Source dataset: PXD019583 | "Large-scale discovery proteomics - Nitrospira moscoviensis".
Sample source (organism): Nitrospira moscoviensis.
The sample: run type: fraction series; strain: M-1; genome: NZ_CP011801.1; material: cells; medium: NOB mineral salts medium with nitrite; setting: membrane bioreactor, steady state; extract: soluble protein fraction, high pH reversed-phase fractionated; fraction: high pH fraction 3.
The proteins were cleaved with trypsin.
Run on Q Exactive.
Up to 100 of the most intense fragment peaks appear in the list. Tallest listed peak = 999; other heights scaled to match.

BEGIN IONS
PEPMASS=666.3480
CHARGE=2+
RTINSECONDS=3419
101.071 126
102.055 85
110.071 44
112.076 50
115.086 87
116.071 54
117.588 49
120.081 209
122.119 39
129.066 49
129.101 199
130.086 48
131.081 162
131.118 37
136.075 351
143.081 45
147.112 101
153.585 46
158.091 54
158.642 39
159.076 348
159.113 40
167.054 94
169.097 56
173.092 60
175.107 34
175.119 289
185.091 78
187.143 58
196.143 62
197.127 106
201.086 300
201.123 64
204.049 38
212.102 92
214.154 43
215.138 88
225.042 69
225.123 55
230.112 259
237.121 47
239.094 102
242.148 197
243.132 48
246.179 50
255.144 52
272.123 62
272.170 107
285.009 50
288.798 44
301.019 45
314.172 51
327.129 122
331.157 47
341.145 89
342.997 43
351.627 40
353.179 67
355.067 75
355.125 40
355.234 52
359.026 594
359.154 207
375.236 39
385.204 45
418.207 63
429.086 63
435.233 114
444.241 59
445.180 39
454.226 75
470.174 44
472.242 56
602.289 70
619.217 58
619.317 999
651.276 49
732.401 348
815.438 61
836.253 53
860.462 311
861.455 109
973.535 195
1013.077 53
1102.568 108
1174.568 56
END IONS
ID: SAAELQLPSPYR - 98%
Modified residues: none
Elemental formula: C59H94N16O19
Theoretical neutral mass: 1330.6881 Da
Precursor error: -5.0 ppm
Intensity explained: 59%
Cleavages seen: 8 of 11
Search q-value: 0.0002
Source protein: D-alanine aminotransferase (dat, A0A0K2GIU1)
Species: Nitrospira moscoviensis
Neutral mass: 1330.681 Da
What each peak is: 101.071 [immonium Q]; 102.055 [immonium E]; 115.086 [int. AA-CO]; 131.081 [a2]; 136.075 [immonium Y]; 143.081 [int. AA]; 158.091 [y1-NH3]; 159.076 [b2]; 173.092 [int. AE-CO]; 175.119 [y1]; 185.091 [int. PS]; 201.086 [int. AE]; 212.102 [b3-H2O]; 214.154 [int. LQ-CO]; 215.138 [int. EL-CO]; 225.123 [int. EL-H2O]; 230.112 [b3]; 242.148 [int. LQ]; 243.132 [int. EL]; 272.123 [int. AAE]; 314.172 [int. AEL]; 341.145 [b4-H2O]; 355.234 [int. LQL]; 359.154 [b4]; 385.204 [int. AAEL]; 418.207 [y3-NH3]; 435.233 [y3]; 444.241 [a5]; 454.226 [b5-H2O]; 472.242 [b5]; 602.289 [y5-NH3]; 619.317 [y5]; 732.401 [y6]; 860.462 [y7]; 973.535 [y8]